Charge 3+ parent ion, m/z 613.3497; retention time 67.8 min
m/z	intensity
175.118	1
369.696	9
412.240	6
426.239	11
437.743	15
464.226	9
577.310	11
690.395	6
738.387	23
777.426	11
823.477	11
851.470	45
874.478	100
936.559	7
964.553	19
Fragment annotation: 175.118 (y1); 464.226 (y4); 577.310 (y5); 690.395 (y6); 777.426 (y7); 874.478 (y8); 437.743 (y8++); 738.387 (b6); 369.696 (b6++); 851.470 (b7); 426.239 (b7++); 964.553 (b8); 823.477 (a7); 936.559 (a8)
Best candidate: INRPEQLIPSLLSAMR
Probability: 99%
Next best: none
PTMs: none | Elemental formula: C80H140N24O23S | Mass error: +1.6 ppm | Intensity explained: 98% | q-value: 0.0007 | Order taken from the database: I1-Q6, S13-M15

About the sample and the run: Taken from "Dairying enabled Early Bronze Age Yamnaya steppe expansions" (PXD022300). The sample: organism: Homo sapiens; material: dental calculus (ancient). Protease used: trypsin. The instrument in this experiment was Q Exactive HF.